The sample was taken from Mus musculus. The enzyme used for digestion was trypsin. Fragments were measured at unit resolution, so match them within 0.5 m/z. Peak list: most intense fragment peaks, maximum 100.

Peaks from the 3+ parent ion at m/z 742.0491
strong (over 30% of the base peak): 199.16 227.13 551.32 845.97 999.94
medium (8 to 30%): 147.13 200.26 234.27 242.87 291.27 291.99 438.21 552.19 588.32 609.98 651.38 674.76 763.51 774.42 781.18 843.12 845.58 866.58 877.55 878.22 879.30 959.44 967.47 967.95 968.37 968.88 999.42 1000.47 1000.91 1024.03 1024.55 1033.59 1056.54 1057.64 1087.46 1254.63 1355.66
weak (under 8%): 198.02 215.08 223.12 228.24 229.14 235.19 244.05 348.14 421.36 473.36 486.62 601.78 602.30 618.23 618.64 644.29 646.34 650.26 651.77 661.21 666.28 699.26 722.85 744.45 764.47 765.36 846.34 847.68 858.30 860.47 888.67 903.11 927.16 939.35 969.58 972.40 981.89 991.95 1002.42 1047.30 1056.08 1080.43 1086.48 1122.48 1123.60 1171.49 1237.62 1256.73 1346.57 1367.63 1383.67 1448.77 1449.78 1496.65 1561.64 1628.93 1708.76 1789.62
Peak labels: 147.13 -> y1+ +K; 234.27 -> y2+ +S; 291.27 -> y3+ +G; 438.21 -> y4+ +F; 551.32 -> y5+ +L; 650.26 -> y6+ +V; 763.51 -> y7+ +L; 1254.63 -> y11+; 877.55 -> y15++; 999.94 -> y17++ +ED; 1056.08 -> y18++ +L; 227.13 -> b2+ +IL; 618.23 -> b5+ +EDM(ox); 774.42 -> b6+ +R; 1346.57 -> b11+; 967.95 -> b16++; 860.47 -> y8-H2O+; 1237.62 -> y11-NH3+; 199.16 -> a2+; 552.19 -> y5+ isotope; 764.47 -> y7+ isotope
Sequences that fit:
#1 ILEDM(ox)RPVDNFDLVLFGSK - 99%
PTMs: oxidation on M5; Calculated monoisotopic mass: 2223.1246 Da; Matched intensity: 39%; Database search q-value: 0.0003; Protein: Inter-alpha-trypsin inhibitor heavy chain H1 (Itih1, Q61702); Position in protein: 315-333; Order taken from the database: E3-D4, P7-V8, D9-F11